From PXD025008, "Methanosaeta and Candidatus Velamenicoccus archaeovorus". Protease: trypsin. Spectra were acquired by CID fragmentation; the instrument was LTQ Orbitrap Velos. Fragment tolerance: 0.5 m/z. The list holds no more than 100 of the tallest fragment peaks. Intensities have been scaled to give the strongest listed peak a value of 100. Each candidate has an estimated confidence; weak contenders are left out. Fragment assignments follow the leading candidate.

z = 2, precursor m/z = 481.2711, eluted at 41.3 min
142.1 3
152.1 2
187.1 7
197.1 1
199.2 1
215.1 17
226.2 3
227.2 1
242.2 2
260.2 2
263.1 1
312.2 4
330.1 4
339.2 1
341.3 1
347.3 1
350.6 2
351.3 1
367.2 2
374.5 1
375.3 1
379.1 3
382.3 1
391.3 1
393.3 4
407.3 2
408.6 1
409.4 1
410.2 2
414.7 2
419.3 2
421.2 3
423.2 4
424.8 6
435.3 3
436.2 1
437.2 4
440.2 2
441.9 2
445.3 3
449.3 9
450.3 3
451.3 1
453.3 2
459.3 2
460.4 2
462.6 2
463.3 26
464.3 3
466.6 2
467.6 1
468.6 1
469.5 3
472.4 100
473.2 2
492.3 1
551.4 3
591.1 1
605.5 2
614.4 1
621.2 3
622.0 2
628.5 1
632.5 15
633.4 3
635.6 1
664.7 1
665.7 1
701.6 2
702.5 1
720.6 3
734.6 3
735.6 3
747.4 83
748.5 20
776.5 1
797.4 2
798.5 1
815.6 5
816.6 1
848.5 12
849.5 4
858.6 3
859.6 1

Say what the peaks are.
187.1 a2, 215.1 b2, 312.2 b3-H2O, 330.1 b3, 424.8 y7 2+, 449.3 a4, 459.3 b4-H2O, 472.4 parent-H2O 2+, 632.5 y5, 633.4 y5 M+1, 747.4 y6, 748.5 y6 M+1, 815.6 b7, 816.6 b7 M+1, 848.5 y7, 849.5 y7 M+1

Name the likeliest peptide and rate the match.
LTDFPQLK
Estimated probability: 95%

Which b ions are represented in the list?
b2, b3 and b7.